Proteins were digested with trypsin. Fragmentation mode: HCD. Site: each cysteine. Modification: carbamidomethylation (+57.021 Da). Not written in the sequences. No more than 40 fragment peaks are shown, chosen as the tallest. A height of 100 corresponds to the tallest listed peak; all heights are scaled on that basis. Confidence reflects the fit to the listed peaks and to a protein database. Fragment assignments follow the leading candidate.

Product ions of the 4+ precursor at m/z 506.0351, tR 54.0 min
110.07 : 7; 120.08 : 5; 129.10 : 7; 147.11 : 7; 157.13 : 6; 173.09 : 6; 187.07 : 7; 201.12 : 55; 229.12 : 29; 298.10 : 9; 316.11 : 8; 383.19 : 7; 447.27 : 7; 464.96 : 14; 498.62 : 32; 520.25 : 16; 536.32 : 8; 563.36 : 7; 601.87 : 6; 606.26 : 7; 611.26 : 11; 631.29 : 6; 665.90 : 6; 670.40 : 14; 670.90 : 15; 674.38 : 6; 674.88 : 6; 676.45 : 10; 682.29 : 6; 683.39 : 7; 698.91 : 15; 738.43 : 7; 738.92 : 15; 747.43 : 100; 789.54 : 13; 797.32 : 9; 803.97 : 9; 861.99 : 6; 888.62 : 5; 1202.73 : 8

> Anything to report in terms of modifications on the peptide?
None.

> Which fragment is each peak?
| m/z | ion |
|---|---|
| 110.07 | imm. H |
| 120.08 | imm. F |
| 129.10 | y1-H2O+ |
| 147.11 | y1+ |
| 187.07 | internal-AD |
| 201.12 | a2+ |
| 229.12 | b2+ |
| 298.10 | internal-EAD-H2O |
| 316.11 | internal-EAD |
| 383.19 | internal-DIPG |
| 447.27 | y11+++ |
| 498.62 | y13+++ |
| 536.32 | y14+++ |
| 563.36 | y4+ |
| 601.87 | y10++ |
| 606.26 | internal-PGHGQE |
| 670.40 | y11++ |
| 670.90 | y11++ M+1 |
| 676.45 | y5+ |
| 698.91 | y12++ |
| 738.43 | y13-H2O++ |
| 738.92 | y13-NH3++ |
| 747.43 | y13++ |
| 789.54 | y6+ |
| 803.97 | y14++ |
| 1202.73 | y10+ |

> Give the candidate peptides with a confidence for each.
* VEADIPGHGQEVLIRLFK, confident

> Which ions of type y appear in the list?
y1, y4, y5, y6, y10, y11, y12, y13 and y14.

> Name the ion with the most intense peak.
m/z 747.43 = y13++; the last 13 residues (PGHGQEVLIRLFK), charge 2+.

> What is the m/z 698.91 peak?
m/z: 698.91 | Ion: y12++ | Description: the last 12 residues (GHGQEVLIRLFK), charge 2+

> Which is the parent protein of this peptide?
Myoglobin (MB, P02144), residues 18 to 35.